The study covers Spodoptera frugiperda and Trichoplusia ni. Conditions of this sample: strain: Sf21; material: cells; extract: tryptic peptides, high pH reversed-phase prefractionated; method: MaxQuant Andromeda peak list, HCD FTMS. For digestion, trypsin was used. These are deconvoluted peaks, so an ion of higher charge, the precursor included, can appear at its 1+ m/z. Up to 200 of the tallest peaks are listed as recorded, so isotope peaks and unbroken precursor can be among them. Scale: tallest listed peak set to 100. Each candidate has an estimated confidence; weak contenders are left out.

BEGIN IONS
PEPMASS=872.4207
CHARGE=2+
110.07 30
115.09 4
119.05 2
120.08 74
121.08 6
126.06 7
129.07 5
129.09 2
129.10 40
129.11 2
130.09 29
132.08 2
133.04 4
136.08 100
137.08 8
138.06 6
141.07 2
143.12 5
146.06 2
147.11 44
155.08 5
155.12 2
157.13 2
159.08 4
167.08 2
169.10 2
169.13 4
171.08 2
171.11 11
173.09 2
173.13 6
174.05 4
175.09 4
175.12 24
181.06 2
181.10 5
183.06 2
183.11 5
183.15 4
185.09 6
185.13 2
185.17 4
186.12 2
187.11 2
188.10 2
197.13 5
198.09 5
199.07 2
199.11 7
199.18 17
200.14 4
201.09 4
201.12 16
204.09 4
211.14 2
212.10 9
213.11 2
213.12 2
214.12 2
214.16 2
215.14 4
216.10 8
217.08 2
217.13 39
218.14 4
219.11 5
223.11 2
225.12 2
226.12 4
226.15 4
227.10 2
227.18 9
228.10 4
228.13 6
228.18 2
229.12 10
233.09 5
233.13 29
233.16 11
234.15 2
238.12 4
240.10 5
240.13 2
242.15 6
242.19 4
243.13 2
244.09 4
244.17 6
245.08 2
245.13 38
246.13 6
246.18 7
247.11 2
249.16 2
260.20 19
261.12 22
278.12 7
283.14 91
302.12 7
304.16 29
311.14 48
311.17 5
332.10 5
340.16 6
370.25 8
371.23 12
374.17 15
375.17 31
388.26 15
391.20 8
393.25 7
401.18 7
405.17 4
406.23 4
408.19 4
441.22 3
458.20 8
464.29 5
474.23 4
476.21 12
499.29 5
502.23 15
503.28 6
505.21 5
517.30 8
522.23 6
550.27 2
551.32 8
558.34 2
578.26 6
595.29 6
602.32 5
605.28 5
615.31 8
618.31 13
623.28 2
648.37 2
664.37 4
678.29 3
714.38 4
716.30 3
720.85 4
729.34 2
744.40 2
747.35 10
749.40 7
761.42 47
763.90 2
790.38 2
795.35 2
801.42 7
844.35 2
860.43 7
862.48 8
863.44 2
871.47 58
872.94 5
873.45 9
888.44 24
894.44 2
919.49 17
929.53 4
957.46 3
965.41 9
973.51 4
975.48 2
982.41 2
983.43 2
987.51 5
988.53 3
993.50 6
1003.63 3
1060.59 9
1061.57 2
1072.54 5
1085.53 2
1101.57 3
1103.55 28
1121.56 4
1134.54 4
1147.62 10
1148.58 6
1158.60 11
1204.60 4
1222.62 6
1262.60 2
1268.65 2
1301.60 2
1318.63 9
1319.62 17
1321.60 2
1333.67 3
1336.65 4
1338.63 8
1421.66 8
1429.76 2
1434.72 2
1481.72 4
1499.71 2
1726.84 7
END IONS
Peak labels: 136.08 imm(Y), 120.08 imm(F), 761.42 y(6), 147.11 y(1), 129.10 y(1)-H2O, 217.13 a(2), 245.13 b(2), 375.17 int. PYN, 130.09 y(1)-NH3, 1103.55 y(9)-H2O, 260.20 y(2), 919.49 y(8), 502.23 int. PFEQ, 374.17 int. PFE, 388.26 y(3), 371.23 y(3)-NH3, 476.21 int. PYNT, 965.41 b(8)-H2O, 517.30 y(4), 370.25 y(3)-H2O, 862.48 y(7), 137.08 imm(Y) isotope, 458.20 int. W(ox)GTP, 522.23 b(4), 595.29 a(5), 121.08 imm(F) isotope, 246.13 b(2) isotope, 1222.62 y(10), 505.21 b(4)-NH3, 499.29 y(4)-H2O, 1204.60 y(10)-H2O, 408.19 b(3), 242.19 y(2)-H2O, 664.37 y(5), 1121.56 y(9), 218.14 a(2) isotope, 1336.65 y(11), 678.29 int. PYNTW(ox), 790.38 y(13)-NH3^2, 983.43 b(8), 1499.71 y(12), 744.40 y(6)-NH3, 623.28 b(5)
First choice: FPYNTW(ox)GTPFEQLK (confidence 75%); alternatively none of these (confidence 25%)